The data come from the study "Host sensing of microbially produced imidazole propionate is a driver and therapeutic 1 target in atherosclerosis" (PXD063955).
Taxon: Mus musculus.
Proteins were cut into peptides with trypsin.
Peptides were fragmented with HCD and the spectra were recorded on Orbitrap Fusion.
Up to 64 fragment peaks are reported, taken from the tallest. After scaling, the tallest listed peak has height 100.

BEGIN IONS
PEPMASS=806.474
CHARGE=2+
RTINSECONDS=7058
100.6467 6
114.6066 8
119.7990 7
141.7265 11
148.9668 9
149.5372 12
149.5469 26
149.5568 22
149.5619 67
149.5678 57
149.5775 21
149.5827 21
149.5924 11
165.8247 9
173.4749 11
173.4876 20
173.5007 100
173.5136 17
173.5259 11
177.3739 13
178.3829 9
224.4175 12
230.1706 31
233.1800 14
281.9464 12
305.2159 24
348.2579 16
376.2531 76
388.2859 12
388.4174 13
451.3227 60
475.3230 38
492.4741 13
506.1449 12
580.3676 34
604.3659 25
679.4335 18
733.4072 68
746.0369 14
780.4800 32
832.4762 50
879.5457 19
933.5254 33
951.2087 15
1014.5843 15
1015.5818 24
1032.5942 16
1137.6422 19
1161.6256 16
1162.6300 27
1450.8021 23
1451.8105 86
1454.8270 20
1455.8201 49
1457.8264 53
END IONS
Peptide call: (tmtpro)-AVEEVTVEK(tmtpro), near certain
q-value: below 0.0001
Protein's organism: Mus musculus
Observed mass: 1610.933 Da
Peak labels:
mz,ion
305.2159,tag ion
348.2579,a1
376.2531,b1
451.3227,y1
475.3230,b2
580.3676,y2
604.3659,b3
679.4335,y3
733.4072,b4
780.4800,y4
832.4762,b5
879.5457,y5
933.5254,b6
1014.5843,b7-H2O
1032.5942,b7
1137.6422,y7
1161.6256,b8